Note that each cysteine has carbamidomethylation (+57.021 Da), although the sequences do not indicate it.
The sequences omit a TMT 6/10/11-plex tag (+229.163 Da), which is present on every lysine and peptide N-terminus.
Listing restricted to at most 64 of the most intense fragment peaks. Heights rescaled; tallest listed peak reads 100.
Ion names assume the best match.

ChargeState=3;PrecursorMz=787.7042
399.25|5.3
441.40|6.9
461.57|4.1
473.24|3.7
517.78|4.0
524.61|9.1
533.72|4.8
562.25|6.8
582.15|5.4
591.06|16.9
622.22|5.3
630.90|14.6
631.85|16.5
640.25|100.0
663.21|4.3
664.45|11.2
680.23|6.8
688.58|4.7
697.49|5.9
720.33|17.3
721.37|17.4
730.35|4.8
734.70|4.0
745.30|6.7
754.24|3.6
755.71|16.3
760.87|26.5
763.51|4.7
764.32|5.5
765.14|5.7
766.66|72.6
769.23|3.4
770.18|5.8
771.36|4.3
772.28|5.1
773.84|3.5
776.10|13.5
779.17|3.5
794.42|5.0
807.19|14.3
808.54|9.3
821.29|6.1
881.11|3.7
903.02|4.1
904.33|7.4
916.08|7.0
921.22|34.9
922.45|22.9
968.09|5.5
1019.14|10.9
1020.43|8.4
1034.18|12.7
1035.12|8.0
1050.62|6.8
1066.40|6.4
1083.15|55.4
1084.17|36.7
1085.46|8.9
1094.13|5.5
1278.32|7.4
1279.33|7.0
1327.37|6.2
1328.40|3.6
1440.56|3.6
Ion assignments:
- y_9(2+), 517.78
- y_10(2+) or b_9(2+), 591.06
- y_11-18(2+) or y_11-17(2+), 630.90
- y_11(2+), 640.25
- y_5, 663.21
- b_10(2+), 664.45
- b_4, 680.23
- b_5-18, 776.10
- y_7, 807.19
- b_13(2+), 821.29
- b_6, 881.11
- y_8, 921.22
- y_9, 1034.18
- y_9 isotope, 1035.12
- b_8, 1083.15
- b_8 isotope, 1084.17
- b_18-17(2+) or b_18-18(2+), 1085.46
- y_11, 1278.32
- y_11 isotope, 1279.33
- b_10, 1327.37
- b_10 isotope, 1328.40
- b_11, 1440.56
Rank 1: TM(+15.99)TTNSSDPFLNSGTYHSR
Estimated confidence: 0.99
Calculated mass: 2360.0906 Da
Precursor error: +0.1 ppm
Intensity explained: 49%
Cleavages seen: 8 of 18
Protein match: Transcriptional coactivator YAP1 (YAP1, P46937)
Protein positions: 376-394
Organism: Homo sapiens

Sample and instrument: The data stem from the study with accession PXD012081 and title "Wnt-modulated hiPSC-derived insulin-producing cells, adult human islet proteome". Taxon: Homo sapiens. Experimental condition: run type: fraction series; material: hiPSC-derived pancreatic endocrine cells and adult pancreatic islets (mixed in TMT pool); extract: basic pH reversed-phase peptide fraction. Enzymatic digestion was performed using trypsin. Acquisition details: instrument Orbitrap Fusion, fragmentation CID. MS2 resolution: low (0.5 m/z tolerance).